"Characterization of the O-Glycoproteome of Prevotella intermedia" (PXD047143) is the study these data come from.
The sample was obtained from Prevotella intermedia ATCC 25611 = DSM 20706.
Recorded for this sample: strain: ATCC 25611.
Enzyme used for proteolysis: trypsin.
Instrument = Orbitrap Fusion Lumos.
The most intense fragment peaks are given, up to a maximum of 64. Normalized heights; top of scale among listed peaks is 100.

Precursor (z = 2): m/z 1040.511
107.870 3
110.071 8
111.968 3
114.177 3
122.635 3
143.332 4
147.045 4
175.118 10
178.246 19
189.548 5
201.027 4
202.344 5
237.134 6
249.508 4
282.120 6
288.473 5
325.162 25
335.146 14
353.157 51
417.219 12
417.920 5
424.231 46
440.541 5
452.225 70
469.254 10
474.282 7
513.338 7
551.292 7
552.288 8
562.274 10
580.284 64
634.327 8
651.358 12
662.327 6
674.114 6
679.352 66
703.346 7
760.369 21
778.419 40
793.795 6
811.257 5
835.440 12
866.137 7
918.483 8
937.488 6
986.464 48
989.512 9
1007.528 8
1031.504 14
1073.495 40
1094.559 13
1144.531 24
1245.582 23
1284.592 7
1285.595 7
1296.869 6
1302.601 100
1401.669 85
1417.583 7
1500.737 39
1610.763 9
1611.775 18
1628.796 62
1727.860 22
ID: R[Methyl]TFYPVGQGAFYVEEFR (prob. 0.35)
Measured neutral mass: 2079.007 Da
Peak annotations: 175.12 is y1 | 1245.58 is y10 | 1302.60 is y11 | 679.35 is b5 | 778.42 is b6 | 835.44 is b7 | 1284.59 is y11-H2O | 662.33 is b5-NH3 | 1611.78 is b14-H2O | 651.36 is a5 | 1031.50 is precursor-H2O++ | 1285.60 is y11-H2O isotope